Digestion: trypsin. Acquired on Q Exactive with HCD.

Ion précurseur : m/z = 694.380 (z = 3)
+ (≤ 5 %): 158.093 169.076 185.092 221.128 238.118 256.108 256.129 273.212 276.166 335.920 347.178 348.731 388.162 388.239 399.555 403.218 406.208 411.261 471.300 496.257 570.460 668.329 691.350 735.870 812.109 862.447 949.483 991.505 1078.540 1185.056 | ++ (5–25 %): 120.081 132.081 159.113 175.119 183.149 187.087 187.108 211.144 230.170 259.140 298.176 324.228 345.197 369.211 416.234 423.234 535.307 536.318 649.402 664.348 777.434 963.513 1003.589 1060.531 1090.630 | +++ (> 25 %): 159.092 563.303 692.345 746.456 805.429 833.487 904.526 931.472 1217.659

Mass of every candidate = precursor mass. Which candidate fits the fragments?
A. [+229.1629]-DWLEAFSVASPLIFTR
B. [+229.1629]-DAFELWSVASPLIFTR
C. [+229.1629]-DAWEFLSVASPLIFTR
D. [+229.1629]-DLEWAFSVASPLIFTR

[+229.1629]-DAFELWSVASPLIFTR, option B.

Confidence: almost certain
Labelled peaks: b4+ (692.35); b5+ (805.43); imm. W (159.09); y8+ (904.53); y6+ (746.46); y7+ (833.49); b3+ (563.30); y10+ (1090.63); b7-H2O+ (1060.53); internal PL (211.14); b2+ (416.23); a4+ (664.35); b1+ (345.20); y1+ (175.12); y4+ (536.32); internal SPL (298.18); internal PL-CO (183.15); y9+ (1003.59); y5+ (649.40); internal PLI (324.23); a5+ (777.43); internal SV (187.11); a3+ (535.31); internal SV-CO (159.11); imm. F (120.08); intact tag (230.17); y3+ (423.23); y2-NH3+ (259.14); a6+ (963.51); internal ASPL (369.21); a2+ (388.24); b7+ (1078.54); y2+ (276.17); y3-NH3+ (406.21); b6+ (991.51); internal ASP (256.13); internal SP (185.09); internal SPLI (411.26); y1-NH3+ (158.09); internal PLIF (471.30); internal ASP-H2O (238.12)